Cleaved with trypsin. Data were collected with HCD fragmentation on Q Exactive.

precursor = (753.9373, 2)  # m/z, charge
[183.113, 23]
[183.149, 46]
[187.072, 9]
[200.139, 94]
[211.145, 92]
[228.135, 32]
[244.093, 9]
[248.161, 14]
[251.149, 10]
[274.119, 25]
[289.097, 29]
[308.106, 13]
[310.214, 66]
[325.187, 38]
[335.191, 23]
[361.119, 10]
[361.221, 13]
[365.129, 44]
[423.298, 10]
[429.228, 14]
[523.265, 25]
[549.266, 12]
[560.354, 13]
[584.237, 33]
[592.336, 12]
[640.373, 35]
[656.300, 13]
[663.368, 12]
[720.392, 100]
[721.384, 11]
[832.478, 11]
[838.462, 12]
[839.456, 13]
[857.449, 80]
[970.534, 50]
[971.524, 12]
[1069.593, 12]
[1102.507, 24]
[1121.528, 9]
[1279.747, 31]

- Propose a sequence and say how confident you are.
  1. NLPLVLHGASGLSTK 99%

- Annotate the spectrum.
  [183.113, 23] ?
[183.149, 46] LP-CO internal
[187.072, 9] ?
[200.139, 94] a2
[211.145, 92] LP internal
[228.135, 32] b2
[244.093, 9] ?
[248.161, 14] y2
[251.149, 10] LH internal
[274.119, 25] ?
[289.097, 29] ?
[308.106, 13] ?
[310.214, 66] PLV internal
[325.187, 38] b3
[335.191, 23] y3
[361.119, 10] ?
[361.221, 13] ?
[365.129, 44] ?
[423.298, 10] LPLV internal
[429.228, 14] y9^2
[523.265, 25] ?
[549.266, 12] ?
[560.354, 13] PLVLH internal
[584.237, 33] ?
[592.336, 12] y6
[640.373, 35] y13^2
[656.300, 13] ?
[663.368, 12] y7
[720.392, 100] y8
[721.384, 11] ?
[832.478, 11] ?
[838.462, 12] ?
[839.456, 13] ?
[857.449, 80] y9
[970.534, 50] y10
[971.524, 12] ?
[1069.593, 12] y11
[1102.507, 24] ?
[1121.528, 9] ?
[1279.747, 31] y13

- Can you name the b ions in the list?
  b2 and b3.